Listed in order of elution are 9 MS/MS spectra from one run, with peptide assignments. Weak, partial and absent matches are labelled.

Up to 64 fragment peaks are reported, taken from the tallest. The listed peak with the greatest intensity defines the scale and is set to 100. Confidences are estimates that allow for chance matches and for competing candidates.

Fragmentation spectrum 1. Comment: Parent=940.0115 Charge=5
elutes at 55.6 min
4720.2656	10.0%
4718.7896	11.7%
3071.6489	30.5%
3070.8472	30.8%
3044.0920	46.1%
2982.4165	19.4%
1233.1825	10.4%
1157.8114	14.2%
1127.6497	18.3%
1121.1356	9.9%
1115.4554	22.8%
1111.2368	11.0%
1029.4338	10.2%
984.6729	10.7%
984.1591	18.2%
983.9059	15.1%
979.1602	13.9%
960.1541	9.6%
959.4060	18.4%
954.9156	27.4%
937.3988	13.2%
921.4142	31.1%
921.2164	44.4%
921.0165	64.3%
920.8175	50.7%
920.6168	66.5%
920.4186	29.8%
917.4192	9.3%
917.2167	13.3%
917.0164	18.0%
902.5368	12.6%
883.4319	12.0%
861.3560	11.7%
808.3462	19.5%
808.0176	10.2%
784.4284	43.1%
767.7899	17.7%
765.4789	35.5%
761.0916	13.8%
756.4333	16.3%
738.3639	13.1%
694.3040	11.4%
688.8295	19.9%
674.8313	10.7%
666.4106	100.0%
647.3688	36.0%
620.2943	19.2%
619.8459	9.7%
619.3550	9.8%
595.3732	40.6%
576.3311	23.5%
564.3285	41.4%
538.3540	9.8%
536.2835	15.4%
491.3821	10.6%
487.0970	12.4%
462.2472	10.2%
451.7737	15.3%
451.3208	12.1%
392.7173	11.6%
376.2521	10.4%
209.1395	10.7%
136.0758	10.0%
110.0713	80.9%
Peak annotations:
451.3208 y1+ +K(+304.21)
538.3540 y2+ +S
595.3732 y3+ +G
666.4106 y4+ +A
765.4789 y5+ +V
902.5368 y6+ +H
451.7737 y6++
1127.6497 y9+ +PGA
564.3285 y9++
376.2521 b1+ +(+304.21)-A
576.3311 b3+ +AE
647.3688 b4+ +A
784.4284 b5+ +H
392.7173 b5++
620.2943 b9++
688.8295 b10++ +H
738.3639 b11++ +V
808.0176 b18+++
861.3560 b19+++ +C(+57.02)
619.3550 y10-H2O++
619.8459 y10-NH3++
756.4333 a5+
920.4186 precursor-H3PO4^5
462.2472 internal PGAHV
110.0713 Imm-H
808.3462 b18+++ isotope
920.6168 precursor-H3PO4^5 isotope
920.8175 precursor-H3PO4^5 2nd isotope
921.0165 precursor-H3PO4^5 3rd isotope
Matches:
1. (+304.21)-AAEAHPQDDHVEEEC(+57.02)FHDC(+57.02)S(+79.97)ASFEEEQPGAHVAGSK(+304.21) (0.50)
2. (+304.21)-AAEAHPQDDHVEEEC(+57.02)FHDC(+57.02)SAS(+79.97)FEEEQPGAHVAGSK(+304.21) (0.45)
These differ only in where the modification sits.
Source protein: Tetratricopeptide repeat protein 1 (Ttc1, Q91Z38)

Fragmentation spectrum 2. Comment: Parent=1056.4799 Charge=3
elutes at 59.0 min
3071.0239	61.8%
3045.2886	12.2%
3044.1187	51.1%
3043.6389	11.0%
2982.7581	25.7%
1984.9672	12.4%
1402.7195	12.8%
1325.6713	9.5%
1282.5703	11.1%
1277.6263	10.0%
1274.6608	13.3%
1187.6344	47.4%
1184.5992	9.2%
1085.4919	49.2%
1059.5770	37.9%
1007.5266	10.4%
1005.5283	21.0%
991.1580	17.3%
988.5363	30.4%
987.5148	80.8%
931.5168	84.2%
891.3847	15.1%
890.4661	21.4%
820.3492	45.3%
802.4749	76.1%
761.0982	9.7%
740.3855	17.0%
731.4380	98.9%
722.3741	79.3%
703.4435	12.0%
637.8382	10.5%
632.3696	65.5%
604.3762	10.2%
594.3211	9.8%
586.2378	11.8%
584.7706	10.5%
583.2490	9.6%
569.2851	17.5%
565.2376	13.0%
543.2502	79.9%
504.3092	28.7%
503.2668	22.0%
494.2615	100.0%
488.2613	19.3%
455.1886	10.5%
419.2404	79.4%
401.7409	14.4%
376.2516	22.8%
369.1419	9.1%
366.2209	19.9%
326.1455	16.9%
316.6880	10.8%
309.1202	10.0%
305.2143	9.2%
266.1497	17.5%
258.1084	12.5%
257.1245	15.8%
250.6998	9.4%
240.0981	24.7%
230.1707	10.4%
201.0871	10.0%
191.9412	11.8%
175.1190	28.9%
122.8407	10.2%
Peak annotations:
175.1190 y1+ +R
419.2404 y3+ +PF
586.2378 y4+ +S(+79.97)
820.3492 y6+ +PH
891.3847 y7+ +A
1085.4919 y9+ +PP
543.2502 y9++
376.2516 b1+ +(+304.21)-A
504.3092 b2+ +Q
632.3696 b3+ +Q
731.4380 b4+ +V
802.4749 b5+ +A
931.5168 b6+ +E
1059.5770 b7+ +Q
1187.6344 b8+ +Q
1274.6608 b9+ +S
1402.7195 b10+ +Q
488.2613 y4-H3PO4+
722.3741 y6-H3PO4+
890.4661 y8-H3PO4+
987.5148 y9-H3PO4+
494.2615 y9-H3PO4++
584.7706 y10-H3PO4++
1282.5703 y12-H3PO4+
1984.9672 b16-H3PO4+
604.3762 a3+
703.4435 a4+
201.0871 internal AE
240.0981 internal EQ-H2O
257.1245 internal QQ
258.1084 internal EQ
266.1497 internal PPA
305.2143 cleaved tag
Matches:
1. (+304.21)-AQQVAEQQSQQEQGGT(+79.97)PPAPHS(+79.97)PFR (0.99)
Mods: a TMTpro tag on the N-terminus, phosphorylation on T16 and phosphorylation on S22 | Source protein: Rho GTPase-activating protein 33 (Arhgap33, Q80YF9) | Stretches of unproven order: Q11-T16, P20-H21, P23-F24

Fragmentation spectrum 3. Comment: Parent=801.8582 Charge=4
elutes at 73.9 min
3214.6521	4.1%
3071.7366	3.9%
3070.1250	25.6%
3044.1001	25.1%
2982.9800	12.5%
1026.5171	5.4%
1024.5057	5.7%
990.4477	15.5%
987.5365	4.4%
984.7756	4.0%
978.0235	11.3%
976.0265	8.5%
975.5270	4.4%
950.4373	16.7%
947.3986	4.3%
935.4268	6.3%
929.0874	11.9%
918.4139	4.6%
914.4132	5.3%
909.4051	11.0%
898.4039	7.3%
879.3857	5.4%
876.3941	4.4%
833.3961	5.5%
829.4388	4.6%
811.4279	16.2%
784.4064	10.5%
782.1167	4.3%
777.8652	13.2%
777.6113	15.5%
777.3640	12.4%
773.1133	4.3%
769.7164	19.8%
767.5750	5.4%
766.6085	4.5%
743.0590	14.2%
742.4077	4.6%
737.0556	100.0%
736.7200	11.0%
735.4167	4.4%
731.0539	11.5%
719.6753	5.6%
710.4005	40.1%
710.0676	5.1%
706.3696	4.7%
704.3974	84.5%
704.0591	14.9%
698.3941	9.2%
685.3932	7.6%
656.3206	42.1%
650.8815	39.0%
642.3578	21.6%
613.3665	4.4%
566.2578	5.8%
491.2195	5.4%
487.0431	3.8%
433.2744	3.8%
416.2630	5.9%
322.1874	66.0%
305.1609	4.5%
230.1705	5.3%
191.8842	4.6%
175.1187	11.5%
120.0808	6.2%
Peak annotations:
175.1187 y1+ +R
322.1874 y2+ +F
566.2578 y4+ +ED
879.3857 y7+ +PTD
656.3206 y10++ +LRY
433.2744 b1+ +(+304.21)-Q
706.3696 b4+ +ASD
950.4373 b6+ +ED
947.3986 b13++
305.1609 y2-NH3+
898.4039 b13-H3PO4++
777.3640 precursor-H3PO4++++
120.0808 Imm-F
777.6113 precursor-H3PO4++++ isotope
777.8652 precursor-H3PO4++++ 2nd isotope
Matches:
1. (+304.21)-QASDEDFRTS(+79.97)QEDLRYPTDEDFR (0.50)
2. (+304.21)-QASDEDFRT(+79.97)SQEDLRYPTDEDFR (0.40)
These differ only in where the modification sits.
Source protein: RNA-binding protein 12B-A (Rbm12b1, Q80YR9)

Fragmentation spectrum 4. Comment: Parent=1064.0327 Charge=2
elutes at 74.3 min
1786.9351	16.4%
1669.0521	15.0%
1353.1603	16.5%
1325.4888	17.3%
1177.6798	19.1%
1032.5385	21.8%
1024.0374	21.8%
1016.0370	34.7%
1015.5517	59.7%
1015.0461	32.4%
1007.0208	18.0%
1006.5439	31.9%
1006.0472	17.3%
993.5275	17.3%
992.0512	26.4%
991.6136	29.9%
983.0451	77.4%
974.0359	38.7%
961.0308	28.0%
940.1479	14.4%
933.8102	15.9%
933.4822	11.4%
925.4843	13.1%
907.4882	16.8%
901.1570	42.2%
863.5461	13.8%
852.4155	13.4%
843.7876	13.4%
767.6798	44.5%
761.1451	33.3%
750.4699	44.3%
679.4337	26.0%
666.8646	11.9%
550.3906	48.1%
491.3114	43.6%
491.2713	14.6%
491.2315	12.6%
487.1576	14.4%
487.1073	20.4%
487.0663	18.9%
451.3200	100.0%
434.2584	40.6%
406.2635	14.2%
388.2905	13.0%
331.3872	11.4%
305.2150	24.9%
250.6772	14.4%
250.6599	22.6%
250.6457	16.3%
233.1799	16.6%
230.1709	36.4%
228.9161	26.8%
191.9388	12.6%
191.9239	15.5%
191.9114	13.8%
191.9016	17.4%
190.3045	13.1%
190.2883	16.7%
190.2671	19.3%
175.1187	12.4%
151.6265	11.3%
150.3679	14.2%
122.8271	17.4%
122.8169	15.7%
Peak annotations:
451.3200 y1+ +K(+304.21)
550.3906 y2+ +V
679.4337 y3+ +E
750.4699 y4+ +A
991.6136 y6+ +QI
1177.6798 y8+ +AD
434.2584 b1+ +(+304.21)-E
852.4155 b5-H3PO4+
406.2635 a1+
1015.0461 precursor-H3PO4++
305.2150 cleaved tag
1015.5517 precursor-H3PO4++ isotope
Matches:
1. (+304.21)-EM(+15.99)T(+79.97)TSADQIAEVK(+304.21) (0.60)
2. (+304.21)-EM(+15.99)TT(+79.97)SADQIAEVK(+304.21) (0.20)
3. (+304.21)-EM(+15.99)TTS(+79.97)ADQIAEVK(+304.21) (0.20)
These differ only in where the modification sits.
Source protein: Protein phosphatase Slingshot homolog 2 (Ssh2, Q5SW75)

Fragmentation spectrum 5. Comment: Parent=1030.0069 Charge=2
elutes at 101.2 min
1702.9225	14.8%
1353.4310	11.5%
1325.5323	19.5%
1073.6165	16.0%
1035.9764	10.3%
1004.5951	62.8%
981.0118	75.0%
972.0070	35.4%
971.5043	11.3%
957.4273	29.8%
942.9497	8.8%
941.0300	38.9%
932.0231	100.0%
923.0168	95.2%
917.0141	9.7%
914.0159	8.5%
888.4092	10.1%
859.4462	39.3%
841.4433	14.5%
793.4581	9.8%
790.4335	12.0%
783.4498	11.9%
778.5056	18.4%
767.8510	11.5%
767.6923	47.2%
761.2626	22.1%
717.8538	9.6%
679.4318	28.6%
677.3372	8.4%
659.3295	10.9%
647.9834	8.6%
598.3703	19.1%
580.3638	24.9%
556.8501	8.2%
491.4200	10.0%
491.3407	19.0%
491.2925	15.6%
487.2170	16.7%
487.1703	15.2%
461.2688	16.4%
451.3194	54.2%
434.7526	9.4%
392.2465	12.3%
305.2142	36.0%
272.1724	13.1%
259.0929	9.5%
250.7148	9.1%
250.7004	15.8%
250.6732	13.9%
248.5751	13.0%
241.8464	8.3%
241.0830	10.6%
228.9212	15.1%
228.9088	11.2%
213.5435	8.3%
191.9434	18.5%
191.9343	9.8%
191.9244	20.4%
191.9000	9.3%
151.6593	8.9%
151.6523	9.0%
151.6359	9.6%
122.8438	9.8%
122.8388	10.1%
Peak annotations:
451.3194 y1+ +K(+304.21)
580.3638 y2+ +E
679.4318 y3+ +V
778.5056 y4+ +V
1004.5951 y6+ +PE
392.2465 b1+ +(+304.21)-S
888.4092 b5+
1073.6165 y7-H3PO4+
461.2688 b2-H3PO4+
677.3372 b4-H3PO4+
790.4335 b5-H3PO4+
957.4273 b6-H3PO4+
981.0118 precursor-H3PO4++
305.2142 cleaved tag
Matches:
1. (+304.21)-SS(+79.97)SELS(+79.97)PEVVEK(+304.21) (0.65)
2. (+304.21)-SSS(+79.97)ELS(+79.97)PEVVEK(+304.21) (0.35)
These differ only in where the modification sits.
Source protein: Serine/arginine repetitive matrix protein 2 (Srrm2, Q8BTI8)

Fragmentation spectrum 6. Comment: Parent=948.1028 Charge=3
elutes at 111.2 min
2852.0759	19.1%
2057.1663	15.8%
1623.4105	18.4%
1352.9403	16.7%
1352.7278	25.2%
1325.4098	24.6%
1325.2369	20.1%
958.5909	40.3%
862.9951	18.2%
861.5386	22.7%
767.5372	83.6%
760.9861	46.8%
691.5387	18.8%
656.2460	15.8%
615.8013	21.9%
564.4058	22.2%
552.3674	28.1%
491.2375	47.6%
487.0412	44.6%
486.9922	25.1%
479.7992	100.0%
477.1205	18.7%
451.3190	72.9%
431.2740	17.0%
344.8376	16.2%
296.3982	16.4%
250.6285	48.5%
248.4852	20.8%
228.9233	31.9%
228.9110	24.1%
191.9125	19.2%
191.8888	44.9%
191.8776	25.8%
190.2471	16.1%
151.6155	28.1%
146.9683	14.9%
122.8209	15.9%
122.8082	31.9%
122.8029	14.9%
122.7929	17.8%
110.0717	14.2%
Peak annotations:
451.3190 y1+ +K(+304.21)
564.4058 y2+ +L
861.5386 y5+ +PEA
431.2740 y5++
958.5909 y6+ +P
479.7992 y6++
Matches:
1. (+304.21)-QSGS(+79.97)LS(+79.97)EASDVDEDPPEALK(+304.21) (0.15)
2. (+304.21)-QS(+79.97)GSLS(+79.97)EASDVDEDPPEALK(+304.21) (0.10)
3. (+304.21)-QSGSLS(+79.97)EAS(+79.97)DVDEDPPEALK(+304.21) (0.10)
4. (+304.21)-QS(+79.97)GS(+79.97)LSEASDVDEDPPEALK(+304.21) (0.10)
These differ only in where the modification sits.

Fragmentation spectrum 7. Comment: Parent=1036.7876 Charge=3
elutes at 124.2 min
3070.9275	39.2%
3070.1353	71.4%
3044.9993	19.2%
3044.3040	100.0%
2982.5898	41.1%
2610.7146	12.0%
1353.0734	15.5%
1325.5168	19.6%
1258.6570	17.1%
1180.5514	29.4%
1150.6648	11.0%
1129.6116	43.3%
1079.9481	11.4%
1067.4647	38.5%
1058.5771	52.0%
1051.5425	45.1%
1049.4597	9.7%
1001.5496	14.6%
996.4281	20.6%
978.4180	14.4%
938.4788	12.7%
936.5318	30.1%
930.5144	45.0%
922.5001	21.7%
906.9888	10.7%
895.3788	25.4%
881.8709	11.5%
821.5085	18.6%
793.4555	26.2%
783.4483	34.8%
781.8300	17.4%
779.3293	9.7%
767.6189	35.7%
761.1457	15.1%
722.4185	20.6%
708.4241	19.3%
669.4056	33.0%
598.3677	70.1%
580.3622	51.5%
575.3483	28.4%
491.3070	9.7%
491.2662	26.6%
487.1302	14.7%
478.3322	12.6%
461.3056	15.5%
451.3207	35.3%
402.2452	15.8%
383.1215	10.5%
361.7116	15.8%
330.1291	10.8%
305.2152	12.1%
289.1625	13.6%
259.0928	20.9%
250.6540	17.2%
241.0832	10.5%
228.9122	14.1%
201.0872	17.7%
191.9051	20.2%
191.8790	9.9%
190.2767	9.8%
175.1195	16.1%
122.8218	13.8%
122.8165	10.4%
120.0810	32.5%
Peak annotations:
451.3207 y1+ +K(+304.21)
580.3622 y2+ +E
708.4241 y3+ +Q
821.5085 y4+ +L
936.5318 y5+ +D
1150.6648 y7+ +TL
895.3788 b5+
996.4281 b6+ +T
1067.4647 b7+ +A
1180.5514 b8+ +L
978.4180 b6-H2O+
1049.4597 b7-H2O+
330.1291 internal EEA
305.2152 cleaved tag
Matches:
1. (+304.21)-EEC(+57.02)GDTALS(+79.97)S(+79.97)DEEATLDLQEK(+304.21) (0.90)
Mods: a TMTpro tag on the N-terminus, carbamidomethylation on C3, phosphorylation on S9, phosphorylation on S10 and a TMTpro tag on K21 | Source protein: Nuclear factor related to kappa B binding protein (Nfrkb, A0A1L1SSC9) | Stretches of unproven order: E1-D5, S9-A14, T15-L16

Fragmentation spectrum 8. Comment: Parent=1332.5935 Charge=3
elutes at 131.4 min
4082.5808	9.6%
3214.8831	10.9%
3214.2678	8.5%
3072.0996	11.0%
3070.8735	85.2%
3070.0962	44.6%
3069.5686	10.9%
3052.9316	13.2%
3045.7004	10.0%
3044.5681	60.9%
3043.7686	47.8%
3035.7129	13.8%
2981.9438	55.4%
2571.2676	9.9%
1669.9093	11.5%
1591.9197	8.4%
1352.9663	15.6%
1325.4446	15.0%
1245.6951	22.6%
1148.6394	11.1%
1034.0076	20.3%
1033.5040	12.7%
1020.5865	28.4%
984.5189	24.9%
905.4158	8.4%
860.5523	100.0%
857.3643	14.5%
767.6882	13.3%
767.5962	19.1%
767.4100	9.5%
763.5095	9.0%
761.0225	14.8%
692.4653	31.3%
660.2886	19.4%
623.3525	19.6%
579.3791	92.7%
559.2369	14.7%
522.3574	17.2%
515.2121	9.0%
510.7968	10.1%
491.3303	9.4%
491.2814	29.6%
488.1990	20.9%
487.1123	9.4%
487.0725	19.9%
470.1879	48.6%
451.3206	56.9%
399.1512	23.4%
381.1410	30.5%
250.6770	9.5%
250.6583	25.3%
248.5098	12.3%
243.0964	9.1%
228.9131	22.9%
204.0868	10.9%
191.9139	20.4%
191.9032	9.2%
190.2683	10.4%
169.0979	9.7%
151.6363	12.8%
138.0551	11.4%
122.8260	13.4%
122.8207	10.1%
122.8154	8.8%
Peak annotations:
451.3206 y1+ +K(+304.21)
522.3574 y2+ +A
579.3791 y3+ +G
692.4653 y4+ +L
763.5095 y5+ +A
860.5523 y6+ +P
1020.5865 y7+ +C(+57.02)
510.7968 y7++
1148.6394 y9+ +GA
1245.6951 y10+ +P
623.3525 y10++
1033.5040 y20++
243.0964 b2+ +(+42.01)-AE
488.1990 b5+ +SSA
559.2369 b6+ +A
660.2886 b7+ +T
984.5189 y20-H3PO4++
399.1512 b4-H2O+
470.1879 b5-H2O+
857.3643 b9-H3PO4+
169.0979 internal PA
1034.0076 y20++ isotope
Matches:
1. (+42.01)-AESSAATQS(+79.97)PSVSSSSSGAEPSALGGGGGS(+79.97)PGAC(+57.02)PALGAK(+304.21) (0.75)
2. (+42.01)-AESSAATQS(+79.97)PSVSSSSSGAEPS(+79.97)ALGGGGGSPGAC(+57.02)PALGAK(+304.21) (0.05)
These differ only in where the modification sits.

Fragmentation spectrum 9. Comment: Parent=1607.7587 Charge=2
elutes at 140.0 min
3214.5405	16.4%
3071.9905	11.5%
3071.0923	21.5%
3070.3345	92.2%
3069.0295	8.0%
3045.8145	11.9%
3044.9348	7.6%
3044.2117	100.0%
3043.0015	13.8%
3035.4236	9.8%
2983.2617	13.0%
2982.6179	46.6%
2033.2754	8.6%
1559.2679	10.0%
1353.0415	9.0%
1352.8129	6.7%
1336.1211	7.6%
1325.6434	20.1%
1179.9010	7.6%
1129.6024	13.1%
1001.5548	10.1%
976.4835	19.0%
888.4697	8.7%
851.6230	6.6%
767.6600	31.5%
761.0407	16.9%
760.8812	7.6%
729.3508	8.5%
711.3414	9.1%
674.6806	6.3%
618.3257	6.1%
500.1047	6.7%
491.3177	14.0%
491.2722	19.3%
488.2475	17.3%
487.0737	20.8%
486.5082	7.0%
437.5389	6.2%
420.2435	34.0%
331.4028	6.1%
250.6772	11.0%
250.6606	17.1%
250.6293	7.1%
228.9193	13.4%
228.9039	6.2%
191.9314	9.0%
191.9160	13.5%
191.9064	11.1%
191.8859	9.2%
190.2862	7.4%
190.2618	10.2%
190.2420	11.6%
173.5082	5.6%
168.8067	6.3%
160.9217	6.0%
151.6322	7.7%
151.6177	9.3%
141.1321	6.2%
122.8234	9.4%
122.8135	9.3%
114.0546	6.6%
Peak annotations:
488.2475 y4+
420.2435 b1+ +(+304.21)-D
888.4697 b5+
1001.5548 b6+ +I
1129.6024 b7+ +Q
711.3414 y7-H3PO4+
976.4835 y10-H3PO4+
3214.5405 precursor+
Matches:
1. (+304.21)-DPLEEIQPLNDLDESQPPAPGS(+79.97)PESR (0.85)
Mods: a TMTpro tag on the N-terminus and phosphorylation on S22 | Source protein: Microtubule-associated serine/threonine-protein kinase 3 (Mast3, Q3U214) | Stretches of unproven order: P2-E5, P8-S22, P23-R26

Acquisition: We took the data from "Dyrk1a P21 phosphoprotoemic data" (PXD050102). The sample was taken from Mus musculus. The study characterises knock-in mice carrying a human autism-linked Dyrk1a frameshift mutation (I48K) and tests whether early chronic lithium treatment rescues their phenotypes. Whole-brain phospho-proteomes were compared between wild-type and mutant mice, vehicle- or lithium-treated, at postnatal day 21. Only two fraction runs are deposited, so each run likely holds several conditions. Recorded for this sample: material: whole brain; time: postnatal day 21; extract: phosphopeptide immunoaffinity enrichment. Digestion protease: trypsin. Precursors were fragmented using HCD; instrument: Orbitrap Fusion.